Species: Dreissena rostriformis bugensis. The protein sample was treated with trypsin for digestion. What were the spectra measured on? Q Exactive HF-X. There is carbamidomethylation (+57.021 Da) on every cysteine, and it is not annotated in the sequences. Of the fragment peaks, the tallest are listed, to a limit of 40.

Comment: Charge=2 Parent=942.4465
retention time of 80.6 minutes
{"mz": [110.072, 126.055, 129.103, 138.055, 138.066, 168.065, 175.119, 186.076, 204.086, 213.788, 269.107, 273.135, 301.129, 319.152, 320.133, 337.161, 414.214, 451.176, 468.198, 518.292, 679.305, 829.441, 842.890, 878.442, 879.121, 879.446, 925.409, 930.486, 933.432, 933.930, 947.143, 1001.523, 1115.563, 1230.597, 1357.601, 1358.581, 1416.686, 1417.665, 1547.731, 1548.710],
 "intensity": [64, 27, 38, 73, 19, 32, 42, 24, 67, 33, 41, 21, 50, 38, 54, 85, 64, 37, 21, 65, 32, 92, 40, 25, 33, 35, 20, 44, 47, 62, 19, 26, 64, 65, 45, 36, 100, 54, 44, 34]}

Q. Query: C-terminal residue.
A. Residue: arginine (R).

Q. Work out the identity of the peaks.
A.
  175.119 y1
  518.292 y4
  829.441 y7
  930.486 y8
  1001.523 y9
  1115.563 y10
  1230.597 y11
  1416.686 y12
  1547.731 y13
  842.890 y14++
  337.161 b3
  468.198 b4
  319.152 b3-H2O
  320.133 b3-NH3
  451.176 b4-NH3
  933.432 precursor-H2O++
  933.930 precursor-NH3++
  269.107 int(HM)
  110.072 imm. H

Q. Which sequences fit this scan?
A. QAHMWDNATPVDETLR (highly likely, 90%)

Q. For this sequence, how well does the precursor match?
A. Error +8.1 ppm vs. calculated m/z 942.4389.

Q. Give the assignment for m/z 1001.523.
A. The peak at m/z 1001.523 is the ion y9, which here means the last 9 residues (ATPVDETLR), charge 1+.

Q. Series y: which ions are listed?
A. y1, y4, y7, y8, y9, y10, y11, y12, y13 and y14.

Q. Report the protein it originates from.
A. NADP-dependent oxidoreductase domain-containing protein (DPMN_070776, A0A9D4BVX2, Dreissena polymorpha), residues 138 to 153.